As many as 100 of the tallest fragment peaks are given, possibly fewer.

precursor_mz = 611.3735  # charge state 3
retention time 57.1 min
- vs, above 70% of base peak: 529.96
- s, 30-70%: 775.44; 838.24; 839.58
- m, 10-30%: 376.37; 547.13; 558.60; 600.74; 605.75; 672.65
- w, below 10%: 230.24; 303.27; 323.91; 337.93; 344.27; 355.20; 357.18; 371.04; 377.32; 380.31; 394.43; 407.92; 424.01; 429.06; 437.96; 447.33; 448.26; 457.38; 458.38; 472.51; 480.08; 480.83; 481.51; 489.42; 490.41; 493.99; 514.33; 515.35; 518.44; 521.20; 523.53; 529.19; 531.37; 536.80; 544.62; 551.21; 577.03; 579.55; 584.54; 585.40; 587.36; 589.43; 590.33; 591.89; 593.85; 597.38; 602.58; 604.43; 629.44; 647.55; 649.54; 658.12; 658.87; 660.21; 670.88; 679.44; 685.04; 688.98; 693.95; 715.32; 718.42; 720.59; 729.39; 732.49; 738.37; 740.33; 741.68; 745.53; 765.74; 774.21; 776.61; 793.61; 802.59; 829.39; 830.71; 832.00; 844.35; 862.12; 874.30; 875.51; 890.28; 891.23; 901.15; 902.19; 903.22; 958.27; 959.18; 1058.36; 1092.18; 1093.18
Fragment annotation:
mz,ion
376.37,y1
377.32,y1 13C
489.42,y2
490.41,y2 13C
551.21,b6^2
604.43,y3
672.65,b8^2
729.39,b9^2
732.49,y4
Peptide candidates:
1) (+229.16)-K(+229.16)SLSPEQDIK(+229.16), 95%
Mods: a TMT 6/10/11-plex tag on the N-terminus, a TMT 6/10/11-plex tag on K1 and a TMT 6/10/11-plex tag on K10; Precursor error: -2.0 ppm; Bonds covered: 4 of 9; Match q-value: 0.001; Source protein: Acyl-coenzyme A thioesterase 9, mitochondrial (ACOT9, Q9Y305); Position in protein: 157-166; Organism: Homo sapiens; Observed mass: 1831.099 Da

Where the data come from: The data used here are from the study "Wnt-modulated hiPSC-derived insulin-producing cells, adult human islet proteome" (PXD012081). The material is from Homo sapiens. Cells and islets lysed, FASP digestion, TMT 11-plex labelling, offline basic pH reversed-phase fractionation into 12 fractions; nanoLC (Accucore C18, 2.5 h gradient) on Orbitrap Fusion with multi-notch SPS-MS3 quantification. The sample: run type: fraction series; material: hiPSC-derived pancreatic endocrine cells and adult pancreatic islets (mixed in TMT pool); extract: basic pH reversed-phase peptide fraction. Protease for the digest: trypsin. Tandem mass spectra were obtained on Orbitrap Fusion by means of CID fragmentation. Low-resolution MS/MS; allow 0.5 m/z on fragment masses.